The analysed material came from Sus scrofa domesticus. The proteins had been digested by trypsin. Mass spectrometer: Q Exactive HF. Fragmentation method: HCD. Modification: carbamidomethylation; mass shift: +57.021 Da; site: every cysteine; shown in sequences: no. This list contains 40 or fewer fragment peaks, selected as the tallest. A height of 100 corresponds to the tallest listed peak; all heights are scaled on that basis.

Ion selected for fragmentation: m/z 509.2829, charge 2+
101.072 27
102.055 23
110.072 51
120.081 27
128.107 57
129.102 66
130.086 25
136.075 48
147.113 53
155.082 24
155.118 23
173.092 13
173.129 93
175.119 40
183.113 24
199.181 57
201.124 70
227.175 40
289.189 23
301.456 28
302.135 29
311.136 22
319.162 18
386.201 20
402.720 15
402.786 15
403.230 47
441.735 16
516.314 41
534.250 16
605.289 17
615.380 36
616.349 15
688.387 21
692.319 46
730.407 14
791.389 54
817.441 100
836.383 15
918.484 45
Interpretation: VTSDVINAAK (0.99)
Calculated monoisotopic mass: 1016.5502 Da | Mass error: +1.0 ppm | Bonds covered: 8 of 9 | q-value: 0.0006 | Residues whose order the peaks leave open: none
Fragment annotation: y1-H2O at 129.102, y1-NH3 at 130.086, y1 at 147.113, a2 at 173.129, b2-H2O at 183.113, b2 at 201.124, y3 at 289.189, internal SDV at 302.135, y4-NH3 at 386.201, y4 at 403.230, y5 at 516.314, y6 at 615.380, y7 at 730.407, y8 at 817.441, y9 at 918.484